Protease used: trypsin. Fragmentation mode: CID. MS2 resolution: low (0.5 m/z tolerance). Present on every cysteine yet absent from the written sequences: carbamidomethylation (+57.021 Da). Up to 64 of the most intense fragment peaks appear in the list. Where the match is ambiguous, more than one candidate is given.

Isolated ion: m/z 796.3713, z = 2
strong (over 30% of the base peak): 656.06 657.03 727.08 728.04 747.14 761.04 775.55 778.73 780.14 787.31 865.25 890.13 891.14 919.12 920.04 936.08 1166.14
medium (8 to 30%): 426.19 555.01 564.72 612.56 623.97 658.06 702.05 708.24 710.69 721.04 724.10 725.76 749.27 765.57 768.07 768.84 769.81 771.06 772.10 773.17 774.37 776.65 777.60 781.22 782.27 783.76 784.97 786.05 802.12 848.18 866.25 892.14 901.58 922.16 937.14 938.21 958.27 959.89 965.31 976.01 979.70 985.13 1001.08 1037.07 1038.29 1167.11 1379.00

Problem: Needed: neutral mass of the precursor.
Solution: 1590.728 Da, where the mass equals 2 times (m/z − 1.00728).

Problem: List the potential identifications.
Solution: NVLVEFYAPWCGH [98%]

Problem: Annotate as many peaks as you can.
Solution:
426.19 → b4
555.01 → b5
656.06 → y5
702.05 → b6
727.08 → y6
787.31 → precursor-H2O++
848.18 → b7-NH3
865.25 → b7
866.25 → b7 iso1
890.13 → y7
1166.14 → y9
1167.11 → y9 iso1

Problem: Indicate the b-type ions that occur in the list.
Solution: b4, b5, b6 and b7.

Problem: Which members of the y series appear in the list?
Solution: y5, y6, y7 and y9.